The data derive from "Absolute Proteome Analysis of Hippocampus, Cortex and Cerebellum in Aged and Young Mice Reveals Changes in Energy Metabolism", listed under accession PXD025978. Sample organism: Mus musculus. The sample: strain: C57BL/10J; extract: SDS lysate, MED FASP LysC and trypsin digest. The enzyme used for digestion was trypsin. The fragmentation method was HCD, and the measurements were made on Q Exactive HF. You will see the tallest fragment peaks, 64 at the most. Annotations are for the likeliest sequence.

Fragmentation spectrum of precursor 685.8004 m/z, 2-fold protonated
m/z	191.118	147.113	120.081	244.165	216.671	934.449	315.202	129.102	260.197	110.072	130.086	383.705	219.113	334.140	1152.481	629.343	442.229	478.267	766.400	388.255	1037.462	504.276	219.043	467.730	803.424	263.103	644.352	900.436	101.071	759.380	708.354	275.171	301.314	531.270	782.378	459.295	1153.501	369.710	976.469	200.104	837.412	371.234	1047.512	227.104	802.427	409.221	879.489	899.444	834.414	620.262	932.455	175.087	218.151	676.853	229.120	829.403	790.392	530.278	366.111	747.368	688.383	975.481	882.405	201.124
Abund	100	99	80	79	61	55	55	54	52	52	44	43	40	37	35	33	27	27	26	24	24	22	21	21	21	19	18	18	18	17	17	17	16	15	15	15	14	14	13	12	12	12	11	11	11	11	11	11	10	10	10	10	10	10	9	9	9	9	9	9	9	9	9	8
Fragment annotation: Imm-F 120.081; y1-H2O 129.102; y1-NH3 130.086; y1 147.113; a2 191.118; y2-NH3 201.124; y2 218.151; internal-DC 219.043; b2 219.113; internal-PE 227.104; internal-FD 263.103; y3 315.202; b3 334.140; internal-FDC 366.111; y8²⁺ 467.730; y4 478.267; y6 708.354; y8 934.449; y9 1037.462; y10 1152.481
Peptide candidates:
1. AFDCPETEYPAK | high
PTMs: none
Formula: C61H87N13O21S
Monoisotopic mass: 1369.5860 Da
Mass error: +0.2 ppm
Explained intensity: 47%
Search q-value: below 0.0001
Organism: Mus musculus
Residues the ladder does not order: A1-F2, P5-E6, T7-E8